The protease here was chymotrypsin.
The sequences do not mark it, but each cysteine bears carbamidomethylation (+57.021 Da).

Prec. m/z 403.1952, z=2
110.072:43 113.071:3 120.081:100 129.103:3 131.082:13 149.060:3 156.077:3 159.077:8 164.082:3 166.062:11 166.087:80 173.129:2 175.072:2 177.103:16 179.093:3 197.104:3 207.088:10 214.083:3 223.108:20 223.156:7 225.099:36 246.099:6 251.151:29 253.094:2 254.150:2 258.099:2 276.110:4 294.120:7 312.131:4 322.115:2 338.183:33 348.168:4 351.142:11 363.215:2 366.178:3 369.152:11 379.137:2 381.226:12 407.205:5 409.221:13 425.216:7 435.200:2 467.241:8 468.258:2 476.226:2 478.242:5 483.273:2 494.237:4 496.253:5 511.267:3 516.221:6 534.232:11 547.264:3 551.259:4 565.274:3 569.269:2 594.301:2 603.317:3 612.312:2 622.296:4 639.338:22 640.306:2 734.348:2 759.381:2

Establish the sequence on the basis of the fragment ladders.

The 2+ precursor ion, m/z 403.1952, has neutral mass 804.376 Da.

y ladder (C-terminus first), start = water + proton (19.018):
y1 166.087: +147.069 = F
y2 223.108: +57.021 = G
y? 534.232: +311.124 = a gap of unknown composition
y? 734.348: +200.116 = possibly L/I + S, or T + V
End of the y ladder to MH+: 71.04 = A

b series read N-terminus first; origin at a proton (1.007):
b2 159.077: +158.070 = possibly A + S, or G + T
b4 409.221: +250.144 = possibly H + L/I
b5 496.253: +87.032 = S
b7 640.306: +144.053 = possibly G + S
Subtracting water and the last b ion from MH+: 147.07 = F

Joining the ladders at b 159.077 and y 734.348: 87.03 = S
Joining the ladders at b 159.077 and y 534.232: 113.08 = L/I
Joining the ladders at b 409.221 and y 534.232: 137.06 = H
Joining the ladders at b 496.253 and y 223.108: 87.03 = S

The peptide comes out as ASIHSSGF, calculated mass 804.377 Da. The mass differences alone cannot distinguish L from I.

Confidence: confident
Fragment ions:
- immonium H, 110.072
- immonium F, 120.081
- a(2), 131.082
- b(2), 159.077
- y(1), 166.087
- internal SS, 175.072
- internal HS-CO, 197.104
- internal HS-H2O, 207.088
- y(2), 223.108
- internal IH-CO, 223.156
- internal HS, 225.099
- internal IH, 251.151
- b(3)-H2O, 254.150
- internal HSS-H2O, 294.120
- internal HSS, 312.131
- internal SIH, 338.183
- internal HSSG, 369.152
- a(4), 381.226
- b(4), 409.221
- internal SIHS, 425.216
- a(5), 468.258
- b(5)-H2O, 478.242
- b(5), 496.253
- y(5)-H2O, 516.221
- y(5), 534.232
- b(6)-H2O, 565.274
- a(7), 612.312
- b(7)-H2O, 622.296
- b(7), 640.306
- y(7), 734.348